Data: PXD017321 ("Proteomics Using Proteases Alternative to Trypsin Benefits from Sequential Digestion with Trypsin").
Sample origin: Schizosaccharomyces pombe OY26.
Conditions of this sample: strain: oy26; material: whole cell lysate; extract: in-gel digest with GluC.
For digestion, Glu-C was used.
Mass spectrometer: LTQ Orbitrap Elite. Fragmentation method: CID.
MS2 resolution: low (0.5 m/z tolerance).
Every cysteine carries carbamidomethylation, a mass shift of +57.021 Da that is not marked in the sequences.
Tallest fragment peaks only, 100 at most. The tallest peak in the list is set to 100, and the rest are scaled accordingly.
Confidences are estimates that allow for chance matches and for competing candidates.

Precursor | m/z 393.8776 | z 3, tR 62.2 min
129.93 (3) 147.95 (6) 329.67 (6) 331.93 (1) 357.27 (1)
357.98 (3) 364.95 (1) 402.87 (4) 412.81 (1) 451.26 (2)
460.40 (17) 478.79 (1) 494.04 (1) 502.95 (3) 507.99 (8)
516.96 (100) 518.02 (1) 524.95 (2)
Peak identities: 129.93 [y1-H2O] | 147.95 [y1] | 402.87 [b6^2+] | 451.26 [b7-H2O^2+] | 460.40 [b7^2+] | 507.99 [b8-H2O^2+ or y8-H2O^2+] | 516.96 [y8^2+ or b8^2+]
Rank 1: FRQKMLDLE 90%
Modified residues: none
Monoisotopic mass: 1178.6118 Da
Cleavages seen: 3 of 8
Species: Schizosaccharomyces pombe
Measured neutral mass: 1178.611 Da